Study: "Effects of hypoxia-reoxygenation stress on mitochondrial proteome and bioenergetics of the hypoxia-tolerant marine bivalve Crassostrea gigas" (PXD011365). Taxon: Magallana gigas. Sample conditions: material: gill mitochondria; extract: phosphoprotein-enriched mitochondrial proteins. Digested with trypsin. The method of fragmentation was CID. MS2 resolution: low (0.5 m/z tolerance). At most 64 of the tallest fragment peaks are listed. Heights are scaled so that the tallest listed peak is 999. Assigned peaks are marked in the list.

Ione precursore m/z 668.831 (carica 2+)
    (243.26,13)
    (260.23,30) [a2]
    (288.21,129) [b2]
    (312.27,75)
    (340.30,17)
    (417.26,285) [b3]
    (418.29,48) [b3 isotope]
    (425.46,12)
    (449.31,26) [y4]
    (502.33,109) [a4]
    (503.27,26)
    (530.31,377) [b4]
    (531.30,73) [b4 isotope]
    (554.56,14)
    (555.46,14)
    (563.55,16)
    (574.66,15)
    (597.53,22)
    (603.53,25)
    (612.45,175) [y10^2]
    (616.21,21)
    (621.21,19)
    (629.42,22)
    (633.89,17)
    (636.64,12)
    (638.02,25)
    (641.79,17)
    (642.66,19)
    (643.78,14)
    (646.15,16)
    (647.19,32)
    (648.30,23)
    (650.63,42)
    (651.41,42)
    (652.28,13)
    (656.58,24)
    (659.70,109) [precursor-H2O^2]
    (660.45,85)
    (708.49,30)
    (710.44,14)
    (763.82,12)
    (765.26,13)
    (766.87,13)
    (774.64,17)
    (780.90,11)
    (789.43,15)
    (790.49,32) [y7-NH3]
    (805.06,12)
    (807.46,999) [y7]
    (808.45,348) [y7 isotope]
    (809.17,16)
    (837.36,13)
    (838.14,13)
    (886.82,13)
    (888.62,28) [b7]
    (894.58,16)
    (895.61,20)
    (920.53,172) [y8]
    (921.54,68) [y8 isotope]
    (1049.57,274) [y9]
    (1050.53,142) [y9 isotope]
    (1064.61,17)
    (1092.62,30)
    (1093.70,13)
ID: IC[Propionamide]EIPFNSTNK [fairly confident]
Calculated monoisotopic mass: 1335.6493 Da
Backbone bonds with an ion: 5 of 10
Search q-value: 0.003
Residues the ladder does not order: P5-N7, S8-K11